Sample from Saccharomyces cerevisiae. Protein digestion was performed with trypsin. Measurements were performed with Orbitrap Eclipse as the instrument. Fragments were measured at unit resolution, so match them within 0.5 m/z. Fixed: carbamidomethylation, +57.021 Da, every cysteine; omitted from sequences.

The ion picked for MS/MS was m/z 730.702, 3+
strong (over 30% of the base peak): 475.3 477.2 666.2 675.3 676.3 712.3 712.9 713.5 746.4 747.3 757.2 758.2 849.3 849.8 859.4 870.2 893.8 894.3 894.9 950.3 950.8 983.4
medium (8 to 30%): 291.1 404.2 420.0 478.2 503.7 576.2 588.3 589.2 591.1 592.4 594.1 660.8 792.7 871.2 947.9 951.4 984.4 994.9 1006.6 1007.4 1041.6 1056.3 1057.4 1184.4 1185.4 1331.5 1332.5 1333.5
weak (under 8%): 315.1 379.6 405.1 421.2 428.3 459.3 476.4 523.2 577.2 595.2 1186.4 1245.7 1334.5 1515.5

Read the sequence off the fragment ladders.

Precursor m/z 730.702, charge 3+, neutral mass 2189.084 Da.

Start at 19.018 (water plus a proton) and follow the y series from the C-terminus:
y 291.1: +272.1 = a gap that this step does not resolve
y 404.2: +113.1 = L/I
y 475.3: +71.1 = A
y 588.3: +113.0 = L/I
y 675.3: +87.0 = S
y 746.4: +71.1 = A
y 859.4: +113.0 = L/I
y 1006.6: +147.2 = F
MH+ exceeds the last y ion by 1183.5, corresponding to a gap that this step does not resolve

b ions, from the N-terminus, starting at a proton (1.007):
b 523.2: +522.2 = a gap that this step does not resolve
b 594.1: +70.9 = A
b 757.2: +163.1 = Y
b 870.2: +113.0 = L/I
b 1056.3: +186.1 = W
b 1184.4: +128.1 = K/Q
b 1331.5: +147.1 = F

That gives [gap 522.2]AYLW(K/Q)FLASLAL[gap 272.1]; these steps do not settle the rest. Leu and Ile weigh the same, so both are written L.

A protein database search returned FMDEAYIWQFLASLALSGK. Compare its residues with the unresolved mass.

FMDE weighs 522.178, for the gap of 522.2.
SGK weighs 272.148, for the gap of 272.1.
The whole peptide comes to 2189.087 Da, against 2189.084 measured.

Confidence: firm
Fragment matches:
291.1,y3
404.2,y4
475.3,y5
588.3,y6
675.3,y7
746.4,y8
859.4,y9
1006.6,y10
503.7,y10(2+)
660.8,y12(2+)
523.2,b4
594.1,b5
757.2,b6
870.2,b7
1056.3,b8
1184.4,b9
1331.5,b10
666.2,b10(2+)
758.2,b12(2+)
894.3,b15(2+)
950.8,b16(2+)
576.2,b5-H2O
792.7,b13-H2O(2+)
849.3,b14-H2O(2+)
947.9,y17-NH3(2+) or y17-H2O(2+)
405.1,y4 13C
476.4,y5 13C
577.2,b5-H2O 13C
589.2,y6 13C
676.3,y7 13C
747.3,y8 13C
871.2,b7 13C
1007.4,y10 13C
1057.4,b8 13C
1185.4,b9 13C